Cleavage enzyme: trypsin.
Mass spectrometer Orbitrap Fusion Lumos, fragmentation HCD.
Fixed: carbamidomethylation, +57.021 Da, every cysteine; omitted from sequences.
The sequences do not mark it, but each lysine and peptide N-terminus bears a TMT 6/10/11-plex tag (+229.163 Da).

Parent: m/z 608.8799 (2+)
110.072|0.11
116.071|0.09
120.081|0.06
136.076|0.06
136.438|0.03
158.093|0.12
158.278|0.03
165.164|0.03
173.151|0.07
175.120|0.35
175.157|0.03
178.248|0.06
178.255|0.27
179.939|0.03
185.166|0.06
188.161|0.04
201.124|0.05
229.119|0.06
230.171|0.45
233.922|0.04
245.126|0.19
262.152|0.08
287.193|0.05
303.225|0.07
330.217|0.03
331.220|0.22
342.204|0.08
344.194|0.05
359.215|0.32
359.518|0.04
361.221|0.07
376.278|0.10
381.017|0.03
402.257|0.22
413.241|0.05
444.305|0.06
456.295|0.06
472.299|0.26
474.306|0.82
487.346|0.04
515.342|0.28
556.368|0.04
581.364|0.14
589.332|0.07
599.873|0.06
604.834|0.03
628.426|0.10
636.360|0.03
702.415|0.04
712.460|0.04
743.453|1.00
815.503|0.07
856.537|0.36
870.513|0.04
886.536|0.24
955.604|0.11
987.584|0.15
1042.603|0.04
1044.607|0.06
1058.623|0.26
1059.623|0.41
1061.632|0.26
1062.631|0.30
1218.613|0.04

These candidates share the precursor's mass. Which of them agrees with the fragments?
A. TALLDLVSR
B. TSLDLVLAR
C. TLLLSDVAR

A

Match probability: 0.99
Peak annotations: y1 (175.120); y2 (262.152); y3 (361.221); y4 (474.306); y5 (589.332); y6 (702.415); y7 (815.503); y8 (886.536); b1 (331.220); b2 (402.257); b3 (515.342); b4 (628.426); b5 (743.453); b6 (856.537); b7 (955.604); y1-NH3 (158.093); y2-NH3 (245.126); y3-NH3 (344.194); y4-H2O (456.295); a1 (303.225); a3 (487.346); parent-H2O 2+ (599.873); int. LD-CO (201.124); int. LD (229.119); int. LLD (342.204); int. ALLD (413.241); intact tag (230.171)